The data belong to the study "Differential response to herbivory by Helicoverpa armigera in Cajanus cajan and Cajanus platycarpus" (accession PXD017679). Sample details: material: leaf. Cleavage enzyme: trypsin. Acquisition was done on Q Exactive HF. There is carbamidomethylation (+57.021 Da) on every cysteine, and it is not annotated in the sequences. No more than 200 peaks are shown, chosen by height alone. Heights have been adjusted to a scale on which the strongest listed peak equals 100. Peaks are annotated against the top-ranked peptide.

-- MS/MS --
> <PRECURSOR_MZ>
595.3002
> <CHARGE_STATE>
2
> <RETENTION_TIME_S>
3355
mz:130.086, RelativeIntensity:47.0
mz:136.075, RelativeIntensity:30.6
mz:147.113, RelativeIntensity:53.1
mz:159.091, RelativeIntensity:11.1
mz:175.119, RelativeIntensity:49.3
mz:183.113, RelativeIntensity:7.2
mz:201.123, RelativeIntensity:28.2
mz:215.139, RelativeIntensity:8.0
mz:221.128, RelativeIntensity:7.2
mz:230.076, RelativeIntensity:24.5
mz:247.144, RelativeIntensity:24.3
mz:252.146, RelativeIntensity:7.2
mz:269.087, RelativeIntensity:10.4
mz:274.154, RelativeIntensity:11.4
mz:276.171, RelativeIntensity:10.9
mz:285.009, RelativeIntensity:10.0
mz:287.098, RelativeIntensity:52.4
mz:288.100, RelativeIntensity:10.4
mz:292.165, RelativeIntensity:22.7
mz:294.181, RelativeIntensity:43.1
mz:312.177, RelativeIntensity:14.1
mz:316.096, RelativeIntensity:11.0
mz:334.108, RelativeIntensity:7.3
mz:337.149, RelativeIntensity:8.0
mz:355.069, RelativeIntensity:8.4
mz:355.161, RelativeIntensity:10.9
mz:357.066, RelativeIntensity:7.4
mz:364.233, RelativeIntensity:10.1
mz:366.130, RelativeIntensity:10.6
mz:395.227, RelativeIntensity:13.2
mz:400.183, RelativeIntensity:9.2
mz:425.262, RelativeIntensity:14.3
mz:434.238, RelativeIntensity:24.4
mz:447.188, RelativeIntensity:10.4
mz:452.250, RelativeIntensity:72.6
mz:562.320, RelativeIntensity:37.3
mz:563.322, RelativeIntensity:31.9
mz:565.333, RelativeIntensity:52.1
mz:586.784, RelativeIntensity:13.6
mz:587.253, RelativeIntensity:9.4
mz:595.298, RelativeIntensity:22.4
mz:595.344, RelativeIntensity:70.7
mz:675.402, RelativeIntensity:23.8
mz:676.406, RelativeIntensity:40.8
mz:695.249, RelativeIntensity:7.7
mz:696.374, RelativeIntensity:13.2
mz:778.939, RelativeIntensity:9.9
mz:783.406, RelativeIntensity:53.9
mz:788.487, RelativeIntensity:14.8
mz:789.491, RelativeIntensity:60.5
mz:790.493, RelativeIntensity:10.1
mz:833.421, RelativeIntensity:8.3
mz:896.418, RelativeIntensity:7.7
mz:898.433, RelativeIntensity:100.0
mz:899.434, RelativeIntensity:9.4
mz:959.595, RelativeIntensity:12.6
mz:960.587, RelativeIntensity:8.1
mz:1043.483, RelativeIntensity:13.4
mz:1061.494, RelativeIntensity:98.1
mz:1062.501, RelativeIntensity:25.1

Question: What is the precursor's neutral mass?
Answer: 1188.586 Da. Working: subtract the proton mass 1.00728 from the m/z, then multiply by 2.

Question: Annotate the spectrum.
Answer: 147.11 is y1 +K | 294.18 is y2 +F | 395.23 is y3 +T | 452.25 is y4 +G | 565.33 is y5 +L | 696.37 is y6 +M | 783.41 is y7 +S | 898.43 is y8 +D | 1061.49 is y9 +Y | 292.17 is b2 +KY | 896.42 is b8 | 1043.48 is b9 +F | 130.09 is y1-NH3 | 276.17 is y2-H2O | 434.24 is y4-H2O | 274.15 is b2-H2O | 586.78 is precursor-NH3^2 | 595.30 is precursor^2 | 316.10 is internal DSM-H2O | 334.11 is internal DSM | 366.13 is internal YDS | 447.19 is internal DSML | 136.08 is imm. Y | 899.43 is y8 isotope | 1062.50 is y9 isotope

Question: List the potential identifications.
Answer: KYDSMLGTFK
Reliability: 0.99
Lower-ranked matches: none close

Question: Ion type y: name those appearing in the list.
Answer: y1, y2, y3, y4, y5, y6, y7, y8 and y9.

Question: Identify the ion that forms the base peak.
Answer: m/z 898.433 is assigned as y8, that is, the last 8 residues (DSMLGTFK), charge 1+.

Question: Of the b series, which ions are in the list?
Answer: b2, b8 and b9.